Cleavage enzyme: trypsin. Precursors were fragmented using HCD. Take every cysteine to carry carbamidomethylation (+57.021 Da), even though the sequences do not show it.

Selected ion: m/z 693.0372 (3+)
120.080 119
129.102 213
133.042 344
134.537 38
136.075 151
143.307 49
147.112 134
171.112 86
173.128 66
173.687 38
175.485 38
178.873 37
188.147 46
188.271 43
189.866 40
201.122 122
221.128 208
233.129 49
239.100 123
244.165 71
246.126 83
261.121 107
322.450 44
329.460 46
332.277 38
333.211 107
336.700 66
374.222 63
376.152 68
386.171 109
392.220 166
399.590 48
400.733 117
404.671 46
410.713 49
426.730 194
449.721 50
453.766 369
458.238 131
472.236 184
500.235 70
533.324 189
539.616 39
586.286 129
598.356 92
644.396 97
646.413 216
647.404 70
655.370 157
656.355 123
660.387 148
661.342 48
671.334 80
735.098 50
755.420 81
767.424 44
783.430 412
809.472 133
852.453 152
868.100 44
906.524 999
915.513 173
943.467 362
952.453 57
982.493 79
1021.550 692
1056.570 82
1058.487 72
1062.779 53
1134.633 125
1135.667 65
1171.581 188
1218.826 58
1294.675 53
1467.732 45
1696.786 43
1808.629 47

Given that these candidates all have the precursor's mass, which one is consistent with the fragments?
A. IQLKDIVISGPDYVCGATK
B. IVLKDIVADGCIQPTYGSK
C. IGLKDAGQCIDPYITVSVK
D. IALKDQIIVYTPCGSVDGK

Pick C, IGLKDAGQCIDPYITVSVK. Matching b and y ions: 3 for A, 2 for B, 20 for C and 2 for D.

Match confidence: secure, 99%
Labelled peaks:
- 147.112: y_1
- 333.211: y_3
- 533.324: y_5
- 646.413: y_6
- 809.472: y_7
- 906.524: y_8
- 453.766: y_8 2+
- 1021.550: y_9
- 1134.633: y_10
- 1294.675: y_11
- 982.493: y_18 2+
- 171.112: b_2
- 598.356: b_6
- 655.370: b_7
- 783.430: b_8
- 392.220: b_8 2+
- 943.467: b_9
- 472.236: b_9 2+
- 1171.581: b_11
- 586.286: b_11 2+
- 129.102: y_1-H2O
- 173.128: internal-TV-CO
- 201.122: internal-TV
- 233.129: internal-PY-CO
- 261.121: internal-PY
- 133.042: imm C(cam)
- 136.075: imm Y